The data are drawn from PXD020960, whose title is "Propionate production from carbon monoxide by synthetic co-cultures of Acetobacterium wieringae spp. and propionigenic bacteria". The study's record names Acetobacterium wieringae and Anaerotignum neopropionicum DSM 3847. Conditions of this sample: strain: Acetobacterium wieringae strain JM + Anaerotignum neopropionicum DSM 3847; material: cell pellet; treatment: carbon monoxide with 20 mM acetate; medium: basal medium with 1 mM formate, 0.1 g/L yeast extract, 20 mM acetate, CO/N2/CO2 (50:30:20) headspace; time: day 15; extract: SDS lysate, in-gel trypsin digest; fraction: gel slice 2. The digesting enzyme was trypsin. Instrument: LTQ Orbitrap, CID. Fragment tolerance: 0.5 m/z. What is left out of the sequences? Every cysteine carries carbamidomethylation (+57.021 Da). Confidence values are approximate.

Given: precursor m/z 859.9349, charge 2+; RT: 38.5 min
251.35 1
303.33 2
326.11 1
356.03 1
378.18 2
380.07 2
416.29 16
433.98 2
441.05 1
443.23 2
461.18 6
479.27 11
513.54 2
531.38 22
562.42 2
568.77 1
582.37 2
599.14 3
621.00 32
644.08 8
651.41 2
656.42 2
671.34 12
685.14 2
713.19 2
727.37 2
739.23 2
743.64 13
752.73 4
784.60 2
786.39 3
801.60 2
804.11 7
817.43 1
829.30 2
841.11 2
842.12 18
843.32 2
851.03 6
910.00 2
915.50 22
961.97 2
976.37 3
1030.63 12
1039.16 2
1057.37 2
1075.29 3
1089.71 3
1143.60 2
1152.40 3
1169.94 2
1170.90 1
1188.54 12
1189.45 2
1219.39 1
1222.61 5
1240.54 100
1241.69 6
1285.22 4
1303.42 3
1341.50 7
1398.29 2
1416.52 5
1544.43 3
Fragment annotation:
  303.33 y2
  416.29 y3
  531.38 y4
  644.08 y5
  743.64 y6
  915.50 y8
  1030.63 y9
  1240.54 y11
  621.00 y11²⁺
  1341.50 y12
  479.27 b4
  976.37 b9
  1075.29 b10
  1188.54 b11
  1303.42 b12
  1416.52 b13
  1222.61 y11-H2O
  461.18 b4-H2O
  786.39 b7-H2O
  1057.37 b10-H2O
  671.34 b6-H2O or y12²⁺
  851.03 precursor-H2O²⁺
  1189.45 b11 13C
  1241.69 y11 13C
Peptide candidates:
1. VDYTPLDGDVIDLQR (confidence 0.99)
Mods: none; Theoretical neutral mass: 1717.8523 Da; Intensity explained: 75%; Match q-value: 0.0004; Protein match: Ribonuclease J (rnjA, A0A136WBH1); Position in protein: 170-184; Neutral mass: 1717.855 Da; Order taken from the database: V1-Y3, P5-L6, G8-D9, Q14-R15